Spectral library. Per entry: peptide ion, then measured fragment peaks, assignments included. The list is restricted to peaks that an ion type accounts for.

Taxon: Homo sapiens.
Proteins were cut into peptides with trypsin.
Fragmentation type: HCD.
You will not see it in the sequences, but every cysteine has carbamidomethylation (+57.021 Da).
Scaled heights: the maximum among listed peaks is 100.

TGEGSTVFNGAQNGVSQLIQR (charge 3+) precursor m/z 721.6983
120.081	5	imm. F
159.077	9	b2
172.072	4	int. NG
175.119	13	y1
187.071	4	int. GE
216.098	6	int. SQ
226.083	3	int. GEG-H2O
243.109	5	int. QN
244.092	2	int. GEG
262.119	3	int. FN
271.140	3	int. NGV
286.151	3	y2-NH3
288.119	6	b3
303.178	19	y2
319.139	3	int. FNG
329.180	3	int. SQL
345.142	4	b4
390.178	2	int. FNGA
414.162	3	b5-H2O
416.262	24	y3
432.172	3	b5
515.210	4	b6-H2O
529.346	20	y4
533.221	2	b6
562.812	5	y10-H2O^2+
604.293	2	a7
614.279	13	b7-H2O
632.287	10	b7
657.404	16	y5
727.416	4	y6-NH3
744.437	100	y6
761.349	5	b8-H2O
779.355	3	b8
843.506	11	y7
893.398	3	b9
900.527	24	y8
932.411	2	b10-H2O
950.426	4	b10
997.546	5	y9-NH3
1003.448	3	b11-H2O
1014.571	23	y9
1021.457	3	b11
1125.607	8	y10-NH3
1142.632	6	y10
1303.568	3	b14-NH3
1320.589	4	b14
How sure: high, 99%

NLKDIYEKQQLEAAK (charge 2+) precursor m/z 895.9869
129.103	20	y1-H2O
147.113	2	y1
200.140	18	a2
201.125	1	y2-NH3
218.150	7	y2
228.135	9	b2
242.188	1	int. LK
289.187	19	y3
356.230	9	b3
418.232	9	y4
471.257	27	b4
531.315	9	y5
556.347	2	a5
584.341	22	b5
659.375	7	y6
718.379	8	y12^2+
747.402	12	b6
751.900	3	b12^2+
769.426	2	y7-H2O
770.401	3	y7-NH3
773.419	3	y13-H2O^2+
782.426	33	y13^2+
787.422	26	y7
814.419	3	b14-NH3^2+
822.935	26	b14^2+
838.967	6	y14^2+
876.452	18	b7
886.985	27	precursor-H2O^2+
887.477	100	precursor-NH3^2+
915.523	18	y8
1004.545	8	b8
1044.572	17	y9
1132.602	3	b9
1207.637	27	y10
1320.730	15	y11
1373.736	6	b11
1417.748	2	y12-H2O
1435.752	28	y12
1502.792	14	b12
1563.836	5	y13
1573.808	2	b13
How sure: high, 99%